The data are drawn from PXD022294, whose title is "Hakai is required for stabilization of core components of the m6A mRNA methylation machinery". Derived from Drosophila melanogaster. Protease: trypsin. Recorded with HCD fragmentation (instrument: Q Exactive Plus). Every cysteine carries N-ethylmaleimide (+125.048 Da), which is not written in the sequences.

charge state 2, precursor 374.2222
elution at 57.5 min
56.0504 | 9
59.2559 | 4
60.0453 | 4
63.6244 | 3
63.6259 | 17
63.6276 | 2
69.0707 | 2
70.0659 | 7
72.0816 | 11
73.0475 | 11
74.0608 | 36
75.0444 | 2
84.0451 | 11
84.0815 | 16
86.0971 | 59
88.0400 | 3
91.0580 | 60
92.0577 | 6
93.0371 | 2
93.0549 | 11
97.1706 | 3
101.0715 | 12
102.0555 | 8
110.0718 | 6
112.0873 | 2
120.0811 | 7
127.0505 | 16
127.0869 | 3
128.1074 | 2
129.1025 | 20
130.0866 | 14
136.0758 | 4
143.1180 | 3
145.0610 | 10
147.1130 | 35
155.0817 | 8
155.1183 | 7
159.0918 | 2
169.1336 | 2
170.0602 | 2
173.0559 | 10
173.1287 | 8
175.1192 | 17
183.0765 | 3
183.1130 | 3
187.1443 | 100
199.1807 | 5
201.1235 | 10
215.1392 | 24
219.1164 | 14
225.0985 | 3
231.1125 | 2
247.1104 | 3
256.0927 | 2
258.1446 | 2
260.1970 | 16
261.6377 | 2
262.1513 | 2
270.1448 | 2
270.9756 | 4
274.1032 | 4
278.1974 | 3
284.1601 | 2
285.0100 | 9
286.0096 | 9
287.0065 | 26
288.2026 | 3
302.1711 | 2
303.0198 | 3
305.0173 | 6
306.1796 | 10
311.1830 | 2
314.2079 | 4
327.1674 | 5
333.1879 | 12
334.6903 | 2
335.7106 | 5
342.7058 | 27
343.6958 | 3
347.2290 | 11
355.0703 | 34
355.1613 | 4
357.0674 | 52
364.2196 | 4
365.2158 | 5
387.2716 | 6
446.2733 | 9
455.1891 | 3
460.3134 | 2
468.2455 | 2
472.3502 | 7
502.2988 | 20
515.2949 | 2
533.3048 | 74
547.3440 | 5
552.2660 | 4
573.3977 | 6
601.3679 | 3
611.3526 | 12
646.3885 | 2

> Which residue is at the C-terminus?
R, arginine.

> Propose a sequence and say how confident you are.
TLSLASR
Confidence in the match: 99%

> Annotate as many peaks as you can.
60.0453: Imm-S | 74.0608: a1 | 86.0971: Imm-L/I | 112.0873: Imm-R-NH3 | 175.1192: y1 | 187.1443: a2 | 215.1392: b2 | 262.1513: y2 | 284.1601: b3-H2O | 302.1711: b3 | 314.2079: int LSL | 333.1879: y3 | 365.2158: precursor-H2O²⁺ | 446.2733: y4 | 515.2949: y5-H2O | 533.3048: y5 | 646.3885: y6

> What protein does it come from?
Cleavage and polyadenylation specificity factor subunit 1 (Cpsf160, Q9V726), residues 1255 to 1261.

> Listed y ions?
y1, y2, y3, y4, y5 and y6.

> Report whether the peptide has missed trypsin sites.
None present.